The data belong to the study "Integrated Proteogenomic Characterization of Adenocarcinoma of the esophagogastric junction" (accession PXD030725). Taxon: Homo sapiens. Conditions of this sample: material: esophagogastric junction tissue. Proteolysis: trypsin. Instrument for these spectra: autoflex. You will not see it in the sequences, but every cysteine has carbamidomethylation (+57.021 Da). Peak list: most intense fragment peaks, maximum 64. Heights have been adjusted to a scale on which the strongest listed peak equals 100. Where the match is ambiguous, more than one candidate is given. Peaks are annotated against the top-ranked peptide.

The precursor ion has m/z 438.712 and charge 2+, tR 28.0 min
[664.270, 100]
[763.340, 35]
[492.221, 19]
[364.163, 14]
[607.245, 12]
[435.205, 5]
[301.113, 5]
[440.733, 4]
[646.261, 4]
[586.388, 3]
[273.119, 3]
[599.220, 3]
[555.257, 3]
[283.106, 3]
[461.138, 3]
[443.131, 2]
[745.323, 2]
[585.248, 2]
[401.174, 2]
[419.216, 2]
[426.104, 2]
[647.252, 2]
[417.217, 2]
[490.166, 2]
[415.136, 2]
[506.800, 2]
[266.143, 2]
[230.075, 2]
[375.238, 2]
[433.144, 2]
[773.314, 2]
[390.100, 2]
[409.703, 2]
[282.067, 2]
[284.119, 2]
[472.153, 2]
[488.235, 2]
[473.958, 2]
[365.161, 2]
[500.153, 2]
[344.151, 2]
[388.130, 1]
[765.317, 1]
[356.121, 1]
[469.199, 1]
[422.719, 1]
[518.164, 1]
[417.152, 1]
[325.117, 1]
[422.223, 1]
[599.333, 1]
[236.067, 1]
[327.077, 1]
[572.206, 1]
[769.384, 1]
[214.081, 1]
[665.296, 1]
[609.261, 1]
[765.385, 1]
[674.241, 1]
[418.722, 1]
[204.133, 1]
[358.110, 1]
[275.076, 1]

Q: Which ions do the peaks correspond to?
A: y2 +GK = 204.133 | y3 +C = 364.163 | y4 +A = 435.205 | y5 +G = 492.221 | y6 +D = 607.245 | y7 +G = 664.270 | y8 +V = 763.340 | y7-H2O = 646.261 | y7-NH3 = 647.252 | y8-H2O = 745.323 | internal GDG = 230.075 | internal GDGA = 301.113

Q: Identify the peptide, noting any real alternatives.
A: IVGDGACGK
Confidence: 99%